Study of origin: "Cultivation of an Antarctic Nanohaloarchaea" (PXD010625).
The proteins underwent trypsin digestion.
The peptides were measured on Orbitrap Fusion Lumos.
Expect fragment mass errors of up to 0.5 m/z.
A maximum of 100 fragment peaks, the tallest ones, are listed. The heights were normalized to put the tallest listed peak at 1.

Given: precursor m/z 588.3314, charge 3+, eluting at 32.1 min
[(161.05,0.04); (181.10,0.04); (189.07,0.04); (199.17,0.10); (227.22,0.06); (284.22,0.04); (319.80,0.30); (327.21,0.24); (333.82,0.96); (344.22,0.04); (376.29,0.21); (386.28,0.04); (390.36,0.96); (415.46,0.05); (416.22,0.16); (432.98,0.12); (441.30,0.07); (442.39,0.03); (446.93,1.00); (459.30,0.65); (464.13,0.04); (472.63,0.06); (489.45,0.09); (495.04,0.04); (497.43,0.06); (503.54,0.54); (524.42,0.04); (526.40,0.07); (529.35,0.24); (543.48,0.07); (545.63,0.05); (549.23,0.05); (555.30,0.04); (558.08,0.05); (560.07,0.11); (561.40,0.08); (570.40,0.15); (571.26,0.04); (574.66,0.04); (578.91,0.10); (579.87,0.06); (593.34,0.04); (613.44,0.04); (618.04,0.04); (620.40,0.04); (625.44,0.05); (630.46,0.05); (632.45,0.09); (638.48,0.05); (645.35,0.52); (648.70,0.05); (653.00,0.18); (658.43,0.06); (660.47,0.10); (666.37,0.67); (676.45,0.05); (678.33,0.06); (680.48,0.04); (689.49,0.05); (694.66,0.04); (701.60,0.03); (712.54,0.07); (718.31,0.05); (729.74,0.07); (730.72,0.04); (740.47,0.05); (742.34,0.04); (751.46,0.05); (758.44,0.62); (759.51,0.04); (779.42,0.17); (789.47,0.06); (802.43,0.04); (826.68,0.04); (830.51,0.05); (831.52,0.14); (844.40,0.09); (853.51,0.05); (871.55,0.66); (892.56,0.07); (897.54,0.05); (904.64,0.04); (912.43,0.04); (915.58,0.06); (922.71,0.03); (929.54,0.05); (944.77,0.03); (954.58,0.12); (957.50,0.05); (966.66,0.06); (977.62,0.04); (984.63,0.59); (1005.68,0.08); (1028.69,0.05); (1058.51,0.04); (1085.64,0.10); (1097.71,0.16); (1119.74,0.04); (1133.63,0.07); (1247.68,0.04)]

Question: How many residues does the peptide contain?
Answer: 17 residues long.

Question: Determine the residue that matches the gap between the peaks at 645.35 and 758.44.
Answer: The separation is 113.09, consistent with leucine or isoleucine (L/I) at residue mass 113.08.

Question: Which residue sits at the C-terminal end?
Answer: That is lysine (K).

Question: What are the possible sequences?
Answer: SRGDLHLLLIGEPGTGK [confident]

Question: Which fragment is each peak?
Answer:
| m/z | ion |
|---|---|
| 446.93 | b8^2 |
| 333.82 | b6^2 |
| 390.36 | b7^2 |
| 666.37 | b6 |
| 871.55 | y9 |
| 459.30 | y5 |
| 758.44 | y8 |
| 984.63 | y10 |
| 503.54 | b9^2 |
| 645.35 | y7 |
| 529.35 | b5 |
| 653.00 | b12^2 |
| 779.42 | b7 |
| 416.22 | b4 |
| 1097.71 | y11 |
| 570.40 | y6-H2O |
| 560.07 | b10^2 |
| 1005.68 | b9 |
| 441.30 | y5-H2O |
| 892.56 | b8 |
| 618.04 | y12^2 |
| 284.22 | b3-NH3 |
| 344.22 | y4-H2O |
| 759.51 | y8 isotope |

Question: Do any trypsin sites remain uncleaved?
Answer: 1, C-terminal to R2.